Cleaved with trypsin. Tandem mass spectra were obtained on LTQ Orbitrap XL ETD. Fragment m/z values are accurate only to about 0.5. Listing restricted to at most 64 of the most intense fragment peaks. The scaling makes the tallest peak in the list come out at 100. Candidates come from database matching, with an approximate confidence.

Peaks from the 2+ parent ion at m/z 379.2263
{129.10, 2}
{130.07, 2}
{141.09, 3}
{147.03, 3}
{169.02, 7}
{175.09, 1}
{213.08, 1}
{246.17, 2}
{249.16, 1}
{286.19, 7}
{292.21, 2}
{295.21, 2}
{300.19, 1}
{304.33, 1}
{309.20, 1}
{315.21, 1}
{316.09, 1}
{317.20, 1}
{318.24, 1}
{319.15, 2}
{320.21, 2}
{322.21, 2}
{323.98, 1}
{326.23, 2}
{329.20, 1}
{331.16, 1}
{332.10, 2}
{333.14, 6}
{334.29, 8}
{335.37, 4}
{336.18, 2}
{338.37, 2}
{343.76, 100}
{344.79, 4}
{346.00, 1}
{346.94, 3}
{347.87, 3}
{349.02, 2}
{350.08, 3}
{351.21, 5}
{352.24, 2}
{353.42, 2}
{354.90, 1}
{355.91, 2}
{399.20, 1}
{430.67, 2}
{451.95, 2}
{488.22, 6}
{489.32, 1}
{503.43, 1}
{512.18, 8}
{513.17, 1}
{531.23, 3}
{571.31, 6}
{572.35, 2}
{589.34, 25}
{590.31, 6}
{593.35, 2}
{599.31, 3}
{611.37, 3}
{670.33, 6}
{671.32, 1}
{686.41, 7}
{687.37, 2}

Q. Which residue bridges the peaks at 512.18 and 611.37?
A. For a gap of 99.19, the match is valine (V), with residue mass 99.07.

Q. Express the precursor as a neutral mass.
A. Neutral mass = 2 × (m/z − 1.00728) = 756.438 Da.

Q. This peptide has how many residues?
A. The peptide is 7 residues long.

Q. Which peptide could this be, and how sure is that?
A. APTELVK (prob. 0.98)

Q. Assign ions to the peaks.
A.
y1	147.03
y4	488.22
y5	589.34
y5^2	295.21
y6	686.41
y6^2	343.76
b2	169.02
b5	512.18
b6	611.37
y5-18	571.31
a2	141.09
y4 iso1	489.32
b5 iso1	513.17
y5-18 iso1	572.35
y5 iso1	590.31
y6 iso1	687.37

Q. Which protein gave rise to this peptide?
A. Small ribosomal subunit protein uS10 (C3747_116g35, A0A2V2WDB1), residues 90 to 96.